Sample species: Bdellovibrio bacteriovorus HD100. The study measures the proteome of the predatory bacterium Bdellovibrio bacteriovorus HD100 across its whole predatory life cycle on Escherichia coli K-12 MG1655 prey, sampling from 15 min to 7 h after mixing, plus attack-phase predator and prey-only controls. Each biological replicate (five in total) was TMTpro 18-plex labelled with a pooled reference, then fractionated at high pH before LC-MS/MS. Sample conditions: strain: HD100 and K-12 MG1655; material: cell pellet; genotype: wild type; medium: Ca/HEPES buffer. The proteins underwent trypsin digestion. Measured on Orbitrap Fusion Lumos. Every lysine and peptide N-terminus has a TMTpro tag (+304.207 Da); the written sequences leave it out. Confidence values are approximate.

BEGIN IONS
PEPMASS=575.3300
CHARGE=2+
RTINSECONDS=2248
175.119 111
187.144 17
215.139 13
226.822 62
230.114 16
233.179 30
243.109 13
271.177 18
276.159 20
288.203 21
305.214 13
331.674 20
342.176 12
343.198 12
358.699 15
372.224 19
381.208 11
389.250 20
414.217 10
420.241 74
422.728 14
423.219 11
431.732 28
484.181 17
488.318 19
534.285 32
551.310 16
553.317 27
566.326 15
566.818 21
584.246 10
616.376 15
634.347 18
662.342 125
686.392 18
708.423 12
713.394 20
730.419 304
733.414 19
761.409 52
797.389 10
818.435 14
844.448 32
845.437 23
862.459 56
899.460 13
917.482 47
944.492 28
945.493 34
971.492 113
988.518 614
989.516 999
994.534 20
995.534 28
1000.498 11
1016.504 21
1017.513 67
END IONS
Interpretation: DNQVTIR
ID confidence: 0.99
Also possible: n/a
Matched intensity: 30%; Backbone bonds with an ion: 6 of 6; Precursor neutral mass: 1148.645 Da; Stretches of unproven order: none
Assignments: 175.119 -> y1 | 271.177 -> y2-NH3 | 288.203 -> y2 | 305.214 -> intact tag | 342.176 -> internal NQV | 372.224 -> y3-NH3 | 389.250 -> y3 | 420.241 -> b1 | 488.318 -> y4 | 534.285 -> b2 | 566.326 -> prec-H2O²⁺ | 566.818 -> prec-NH3²⁺ | 616.376 -> y5 | 634.347 -> a3 | 662.342 -> b3 | 713.394 -> y6-NH3 | 730.419 -> y6 | 733.414 -> a4 | 761.409 -> b4 | 844.448 -> b5-H2O | 845.437 -> b5-NH3 | 862.459 -> b5